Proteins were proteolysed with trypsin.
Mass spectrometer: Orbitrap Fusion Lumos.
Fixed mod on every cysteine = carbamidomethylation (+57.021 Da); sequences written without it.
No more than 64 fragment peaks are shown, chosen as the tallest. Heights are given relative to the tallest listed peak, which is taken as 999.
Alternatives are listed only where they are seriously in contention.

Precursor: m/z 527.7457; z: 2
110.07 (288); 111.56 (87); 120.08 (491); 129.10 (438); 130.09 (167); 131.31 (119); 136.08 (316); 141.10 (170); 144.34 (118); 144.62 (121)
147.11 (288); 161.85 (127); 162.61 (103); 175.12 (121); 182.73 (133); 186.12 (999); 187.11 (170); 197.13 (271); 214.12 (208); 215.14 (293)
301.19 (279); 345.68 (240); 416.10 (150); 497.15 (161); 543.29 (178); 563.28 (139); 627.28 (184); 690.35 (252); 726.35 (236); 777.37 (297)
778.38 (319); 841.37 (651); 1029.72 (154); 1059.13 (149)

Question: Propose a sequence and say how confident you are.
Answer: {"NVDVFM(ox)DAK": 0.99}

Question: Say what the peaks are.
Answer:
a2+: 186.12
y7+: 841.37
immonium F: 120.08
y1-H2O+: 129.10
y7-CH4SO+: 777.37
y1+: 147.11
y6+: 726.35
b2+: 214.12
y5+: 627.28
y1-NH3+: 130.09
y5-CH4SO+: 563.28

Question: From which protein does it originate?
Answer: ABC transporter related (Fjoh_1330, A5FKA2), residues 227 to 235.

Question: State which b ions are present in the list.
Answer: b2.

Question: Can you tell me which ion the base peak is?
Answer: That's a2+ at m/z 186.12, in other words the first 2 residues (NV), charge 1+, minus CO.